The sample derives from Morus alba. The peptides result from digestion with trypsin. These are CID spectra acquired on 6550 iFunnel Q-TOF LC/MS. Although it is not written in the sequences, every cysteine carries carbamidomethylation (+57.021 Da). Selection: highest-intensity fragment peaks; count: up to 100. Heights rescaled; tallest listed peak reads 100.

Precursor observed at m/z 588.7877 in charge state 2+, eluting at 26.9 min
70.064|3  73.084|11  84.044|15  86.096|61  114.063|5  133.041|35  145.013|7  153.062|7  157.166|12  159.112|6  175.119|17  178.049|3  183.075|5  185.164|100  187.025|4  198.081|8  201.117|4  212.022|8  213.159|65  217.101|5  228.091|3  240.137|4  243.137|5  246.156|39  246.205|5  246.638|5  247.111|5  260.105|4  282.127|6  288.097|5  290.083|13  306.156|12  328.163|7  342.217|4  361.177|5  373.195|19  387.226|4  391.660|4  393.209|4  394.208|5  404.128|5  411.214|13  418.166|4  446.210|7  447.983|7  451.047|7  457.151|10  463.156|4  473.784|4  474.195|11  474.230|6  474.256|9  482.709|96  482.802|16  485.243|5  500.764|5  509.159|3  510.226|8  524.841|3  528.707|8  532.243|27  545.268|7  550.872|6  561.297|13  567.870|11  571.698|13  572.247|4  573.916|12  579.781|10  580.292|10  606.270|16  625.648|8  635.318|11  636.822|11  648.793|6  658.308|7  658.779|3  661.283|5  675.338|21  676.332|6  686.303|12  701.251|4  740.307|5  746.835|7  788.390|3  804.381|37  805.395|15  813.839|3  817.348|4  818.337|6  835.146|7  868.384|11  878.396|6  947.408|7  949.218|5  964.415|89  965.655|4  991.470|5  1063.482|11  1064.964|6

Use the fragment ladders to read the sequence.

Precursor m/z 588.7877 at 2+ works out to 1175.561 Da neutral mass.

Stepping through the y ions from the C-terminus, beginning from water plus a proton (19.018):
y1 175.119: +156.101 = R
y2 246.156: +71.037 = A
y3 361.177: +115.021 = D
y5 561.297: +200.120 = possibly L/I + S, or T + V (order not shown)
y6 675.338: +114.041 = N
y7 804.381: +129.043 = E
y8 964.415: +160.034 = C(+57.02)
y9 1063.482: +99.067 = V
Taking the last y ion from MH+ leaves 113.09 = L/I

From these steps alone: LVCEN[gap 200.120]DAR. Leu and Ile weigh the same, so both are written L.

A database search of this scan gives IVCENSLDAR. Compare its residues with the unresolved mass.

Gap 200.120 -> SL (200.116)
Calculated mass 1175.560 Da; observed 1175.561 Da.

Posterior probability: 99%
What each peak is:
m/z 84.044: immonium E-H2O
m/z 86.096: immonium L/I
m/z 133.041: immonium C(cam)
m/z 175.119: y(1)
m/z 185.164: a(2)
m/z 213.159: b(2)
m/z 246.156: y(2)
m/z 260.105: int VC
m/z 361.177: y(3)
m/z 474.195: y(8)-NH3^2
m/z 482.709: y(8)^2
m/z 532.243: y(9)^2
m/z 561.297: y(5)
m/z 579.781: parent-H2O^2
m/z 658.308: y(6)-NH3
m/z 675.338: y(6)
m/z 804.381: y(7)
m/z 964.415: y(8)
m/z 1063.482: y(9)